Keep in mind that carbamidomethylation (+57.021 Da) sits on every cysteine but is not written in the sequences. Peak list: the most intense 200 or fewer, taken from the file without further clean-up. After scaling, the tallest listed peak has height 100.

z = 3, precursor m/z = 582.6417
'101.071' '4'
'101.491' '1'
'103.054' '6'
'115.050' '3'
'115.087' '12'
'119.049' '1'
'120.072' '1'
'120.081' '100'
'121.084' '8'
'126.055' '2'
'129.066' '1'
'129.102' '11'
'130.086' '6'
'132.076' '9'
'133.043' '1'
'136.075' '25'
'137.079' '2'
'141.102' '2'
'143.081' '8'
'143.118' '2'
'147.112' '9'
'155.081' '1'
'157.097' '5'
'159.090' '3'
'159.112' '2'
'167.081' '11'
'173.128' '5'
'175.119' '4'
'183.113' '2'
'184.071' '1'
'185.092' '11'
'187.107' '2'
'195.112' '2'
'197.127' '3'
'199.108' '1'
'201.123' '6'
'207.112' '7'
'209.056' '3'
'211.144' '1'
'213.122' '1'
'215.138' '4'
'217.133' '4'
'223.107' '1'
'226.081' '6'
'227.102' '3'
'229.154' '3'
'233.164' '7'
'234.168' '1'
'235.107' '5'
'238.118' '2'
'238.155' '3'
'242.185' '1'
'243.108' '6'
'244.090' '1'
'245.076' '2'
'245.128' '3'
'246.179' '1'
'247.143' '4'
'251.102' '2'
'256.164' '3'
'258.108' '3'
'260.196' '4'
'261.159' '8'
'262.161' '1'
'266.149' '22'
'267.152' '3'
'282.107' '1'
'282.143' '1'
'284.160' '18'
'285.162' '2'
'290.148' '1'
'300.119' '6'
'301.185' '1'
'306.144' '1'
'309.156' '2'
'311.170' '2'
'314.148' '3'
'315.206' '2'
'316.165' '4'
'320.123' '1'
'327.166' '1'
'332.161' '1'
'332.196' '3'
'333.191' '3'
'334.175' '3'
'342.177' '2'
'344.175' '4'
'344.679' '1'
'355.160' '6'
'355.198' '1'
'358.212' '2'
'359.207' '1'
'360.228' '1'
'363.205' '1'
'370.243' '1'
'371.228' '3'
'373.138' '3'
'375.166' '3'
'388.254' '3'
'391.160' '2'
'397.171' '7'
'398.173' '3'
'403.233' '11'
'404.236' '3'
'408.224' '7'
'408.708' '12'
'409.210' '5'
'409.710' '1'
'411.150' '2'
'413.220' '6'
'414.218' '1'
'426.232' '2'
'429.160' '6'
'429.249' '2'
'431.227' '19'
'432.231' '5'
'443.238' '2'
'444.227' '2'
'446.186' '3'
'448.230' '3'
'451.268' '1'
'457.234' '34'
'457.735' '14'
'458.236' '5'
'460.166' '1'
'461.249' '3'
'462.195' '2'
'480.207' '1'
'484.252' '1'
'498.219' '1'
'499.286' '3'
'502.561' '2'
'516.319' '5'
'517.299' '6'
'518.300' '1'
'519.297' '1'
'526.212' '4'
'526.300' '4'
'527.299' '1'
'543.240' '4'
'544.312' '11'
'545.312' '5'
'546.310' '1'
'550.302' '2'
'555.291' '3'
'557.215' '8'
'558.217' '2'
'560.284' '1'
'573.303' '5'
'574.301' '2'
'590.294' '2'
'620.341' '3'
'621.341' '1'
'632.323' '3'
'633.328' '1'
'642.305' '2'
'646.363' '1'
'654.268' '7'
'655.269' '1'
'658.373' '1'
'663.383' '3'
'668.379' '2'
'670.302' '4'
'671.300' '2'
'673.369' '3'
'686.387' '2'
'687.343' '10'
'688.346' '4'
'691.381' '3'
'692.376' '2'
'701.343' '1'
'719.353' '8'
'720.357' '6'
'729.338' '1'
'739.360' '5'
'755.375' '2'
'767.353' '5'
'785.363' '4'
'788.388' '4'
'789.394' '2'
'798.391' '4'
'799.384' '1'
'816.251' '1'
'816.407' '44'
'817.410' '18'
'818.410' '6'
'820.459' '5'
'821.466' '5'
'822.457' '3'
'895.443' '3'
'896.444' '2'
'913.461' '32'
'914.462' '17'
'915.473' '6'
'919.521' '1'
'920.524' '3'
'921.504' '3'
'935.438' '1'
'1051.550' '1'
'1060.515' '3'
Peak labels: y1 = 147.11, y2 = 260.20, y3 = 388.25, y4 = 517.30, y5 = 632.32, y6 = 719.35, y7 = 816.41, y7²⁺ = 408.71, y8 = 913.46, y8²⁺ = 457.23, b2 = 143.08, b4 = 327.17, b5 = 426.23, b6 = 573.30, b7 = 686.39, y1-H2O = 129.10, y1-NH3 = 130.09, y2-H2O = 242.19, y3-H2O = 370.24, y3-NH3 = 371.23, y4-H2O = 499.29, y6-H2O = 701.34, y7-H2O = 798.39, y7-NH3 = 799.38, y8-H2O = 895.44, y8-H2O²⁺ = 448.23, b4-H2O = 309.16, b5-H2O = 408.22, b6-H2O = 555.29, b7-H2O = 668.38, a2 = 115.09, internal PS-CO = 157.10, internal SV-CO = 159.11, internal PS-H2O = 167.08, internal PS = 185.09, internal SV = 187.11, internal PP = 195.11, internal FP-CO = 217.13, internal FI-CO = 233.16, internal DE = 245.08, internal FP = 245.13, internal VF = 247.14, internal EQ = 258.11, internal FI = 261.16, internal PSV-H2O = 266.15, internal PSD-H2O = 282.11, internal PPS = 282.14, internal PSV = 284.16, internal PSD = 300.12, internal SVF-H2O = 316.17, internal SVF = 334.18, internal APSV = 355.20, internal IFP = 358.21, internal VFI = 360.23, internal DEQ = 373.14, internal PPSD = 397.17, internal PSDE = 429.16, internal PSVF = 431.23, internal SDEQ = 460.17, internal PPSDE = 526.21, internal PSVFI = 544.31, internal PSDEQ = 557.22, internal PPSDEQ = 654.27, internal PSDEQL = 670.30, internal PSVFIF = 691.38, Q immonium = 101.07, F immonium = 120.08, F immonium+i = 121.08, internal FI-CO+i = 234.17, internal FI+i = 262.16, internal PSV-H2O+i = 267.15, internal PSV+i = 285.16, internal PPSD+i = 398.17, y7²⁺+i = 409.21, y7²⁺+2i = 409.71, internal PSVF+i = 432.23, y8²⁺+i = 457.74, y8²⁺+2i = 458.24, y4+i = 518.30, internal PSVFI+i = 545.31, internal PSVFI+2i = 546.31, internal PSDEQ+i = 558.22, b6+i = 574.30, y5+i = 633.33, internal PPSDEQ+i = 655.27, internal PSDEQL+i = 671.30, y6+i = 720.36, y7+i = 817.41, y7+2i = 818.41, y8-H2O+i = 896.44, y8+i = 914.46, y8+2i = 915.47
Top hit: AAPSVFIFPPSDEQLK (99%)
Modified residues: none; Calculated mass: 1744.9036 Da; Mass error: -0.2 ppm; Share of listed intensity explained: 67%; Cleavages seen: 13 of 15; Precursor neutral mass: 1744.903 Da; Peptide ends: one end was not made by the enzyme; Order not fixed by the main ion series: P3-S4

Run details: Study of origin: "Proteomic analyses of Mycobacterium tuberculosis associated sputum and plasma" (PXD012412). The study's record names Mycobacterium tuberculosis and Homo sapiens. Sample conditions: extract: FASP tryptic digest. Proteolysis: trypsin. Fragmentation: HCD; instrument: Q Exactive.